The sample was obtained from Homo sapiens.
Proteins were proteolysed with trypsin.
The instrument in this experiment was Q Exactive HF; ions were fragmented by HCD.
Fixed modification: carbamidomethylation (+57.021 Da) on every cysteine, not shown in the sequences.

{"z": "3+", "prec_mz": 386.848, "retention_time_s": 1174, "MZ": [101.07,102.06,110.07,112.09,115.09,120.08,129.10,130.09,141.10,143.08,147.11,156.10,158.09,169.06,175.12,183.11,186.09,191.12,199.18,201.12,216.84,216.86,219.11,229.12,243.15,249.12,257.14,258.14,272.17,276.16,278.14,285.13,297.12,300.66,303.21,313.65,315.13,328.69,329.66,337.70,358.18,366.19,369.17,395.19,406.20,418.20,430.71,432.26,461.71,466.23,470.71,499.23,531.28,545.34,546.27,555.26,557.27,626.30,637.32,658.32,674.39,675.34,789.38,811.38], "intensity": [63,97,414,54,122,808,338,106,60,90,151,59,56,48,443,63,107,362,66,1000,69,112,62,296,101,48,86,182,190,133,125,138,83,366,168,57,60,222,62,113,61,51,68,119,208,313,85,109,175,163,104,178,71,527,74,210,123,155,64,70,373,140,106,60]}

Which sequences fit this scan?
1. AFEGQAHGADR | 99%

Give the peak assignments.
imm Q = 101.07, imm E = 102.06, imm H = 110.07, imm R-NH3 = 112.09, imm F = 120.08, y1-NH3 = 158.09, y1 = 175.12, a2 = 191.12, b2 = 219.11, y5(2+) = 278.14, int. EGQ-H2O = 297.12, y6(2+) = 313.65, int. EGQ = 315.13, y7-NH3(2+) = 369.17, y8(2+) = 406.20, y4 = 418.20, y9-H2O(2+) = 461.71, y9(2+) = 470.71, y5 = 555.26, y6 = 626.30, y8 = 811.38

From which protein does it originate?
Solute carrier family 2, facilitated glucose transporter member 14 (SLC2A14, Q8TDB8), residues 488 to 498; number of other genes with the same peptide: 1.

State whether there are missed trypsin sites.
No, none.